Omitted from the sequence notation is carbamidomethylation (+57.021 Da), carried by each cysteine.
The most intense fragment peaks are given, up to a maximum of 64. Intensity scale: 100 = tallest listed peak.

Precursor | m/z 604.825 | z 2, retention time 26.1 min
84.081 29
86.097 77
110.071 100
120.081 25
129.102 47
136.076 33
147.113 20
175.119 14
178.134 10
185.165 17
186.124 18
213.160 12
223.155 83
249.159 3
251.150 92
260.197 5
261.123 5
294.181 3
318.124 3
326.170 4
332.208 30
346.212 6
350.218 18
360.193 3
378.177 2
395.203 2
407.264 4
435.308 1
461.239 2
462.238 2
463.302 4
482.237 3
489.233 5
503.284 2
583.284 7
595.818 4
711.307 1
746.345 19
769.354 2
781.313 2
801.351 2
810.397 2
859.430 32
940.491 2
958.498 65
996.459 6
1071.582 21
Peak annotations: y1 +R = 175.119 | y3 +YG = 395.203 | y4 +S = 482.237 | y5 +T = 583.284 | y6 +Y = 746.345 | y7 +I = 859.430 | y8 +V = 958.498 | y9 +L = 1071.582 | b2 +HL = 251.150 | b3 +V = 350.218 | b4 +I = 463.302 | y3-NH3 = 378.177 | y8-H2O = 940.491 | b3-H2O = 332.208 | a2 = 223.155 | a4 = 435.308 | precursor-H2O++ = 595.818 | int(LV-CO) = 185.165 | int(LV) = 213.160 | imm. L/I = 86.097 | imm. H = 110.071 | imm. Y = 136.076
Best hit: HLVIYTSYGR
Confidence: very high
Mods: none
Molecular formula: C56H85N15O15
Monoisotopic mass: 1207.6350 Da
Share of listed intensity explained: 75%
Measured neutral mass: 1207.635 Da
Order not shown by the fragments: Y8-G9

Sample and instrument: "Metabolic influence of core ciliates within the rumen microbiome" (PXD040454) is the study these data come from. This sample is of Capra hircus origin. Sample conditions: material: rumen fluid. Proteolysis: trypsin. MS/MS acquired on Q Exactive HF.